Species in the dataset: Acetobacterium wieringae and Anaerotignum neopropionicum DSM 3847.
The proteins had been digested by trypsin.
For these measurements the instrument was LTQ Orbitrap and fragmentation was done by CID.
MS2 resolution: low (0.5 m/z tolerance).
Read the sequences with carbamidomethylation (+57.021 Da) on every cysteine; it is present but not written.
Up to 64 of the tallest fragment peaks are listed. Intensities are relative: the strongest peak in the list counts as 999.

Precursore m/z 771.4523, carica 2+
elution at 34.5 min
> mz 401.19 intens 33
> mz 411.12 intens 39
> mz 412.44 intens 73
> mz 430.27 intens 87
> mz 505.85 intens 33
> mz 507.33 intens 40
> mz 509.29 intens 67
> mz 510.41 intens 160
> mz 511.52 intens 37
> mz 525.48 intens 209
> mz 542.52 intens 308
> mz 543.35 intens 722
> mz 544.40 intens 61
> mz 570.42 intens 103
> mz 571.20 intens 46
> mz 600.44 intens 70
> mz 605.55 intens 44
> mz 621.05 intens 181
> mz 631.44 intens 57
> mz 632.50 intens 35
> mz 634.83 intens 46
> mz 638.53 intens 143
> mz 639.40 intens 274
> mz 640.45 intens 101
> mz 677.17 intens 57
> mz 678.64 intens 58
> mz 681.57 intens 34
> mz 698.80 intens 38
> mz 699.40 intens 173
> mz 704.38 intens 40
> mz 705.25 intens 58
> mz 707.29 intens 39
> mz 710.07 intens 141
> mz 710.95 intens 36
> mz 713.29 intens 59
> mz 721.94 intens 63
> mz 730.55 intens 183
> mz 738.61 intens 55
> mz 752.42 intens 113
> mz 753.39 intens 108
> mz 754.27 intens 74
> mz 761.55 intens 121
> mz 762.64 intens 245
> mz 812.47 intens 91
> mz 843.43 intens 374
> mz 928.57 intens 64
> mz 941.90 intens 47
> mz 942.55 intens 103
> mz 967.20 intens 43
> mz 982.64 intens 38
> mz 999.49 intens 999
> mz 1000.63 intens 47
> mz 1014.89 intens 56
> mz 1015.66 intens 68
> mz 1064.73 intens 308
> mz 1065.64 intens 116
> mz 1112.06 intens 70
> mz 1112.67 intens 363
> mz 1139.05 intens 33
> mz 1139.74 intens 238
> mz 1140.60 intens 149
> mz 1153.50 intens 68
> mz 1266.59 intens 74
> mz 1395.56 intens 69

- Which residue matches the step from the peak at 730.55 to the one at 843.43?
  Here the gap is 112.88, a match for leucine or isoleucine (L/I) with its residue mass of 113.08.

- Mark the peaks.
  y6	730.55
y7 +I	843.43
y8 +V	942.55
y9 +G	999.49
y10 +I	1112.67
y11^2 +K	621.05
y13^2 +SD	721.94
b4	430.27
b5 +I	543.35
b6 +G	600.44
b7 +V	699.40
b8 +I	812.47
b11 +NNL	1153.50
b12 +L	1266.59
y9-NH3	982.64
precursor-H2O^2	762.64
b5+i	544.40
y9+i	1000.63

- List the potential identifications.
  VSDKIGVINNLLEK, firm, 99%

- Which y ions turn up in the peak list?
  y6, y7, y8, y9, y10, y11 and y13.

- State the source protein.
  Phosphoglycerate kinase (pgk, A0ABY6HHH0, Acetobacterium wieringae), residues 201 to 214.

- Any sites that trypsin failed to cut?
  Missed sites: 1, after K4.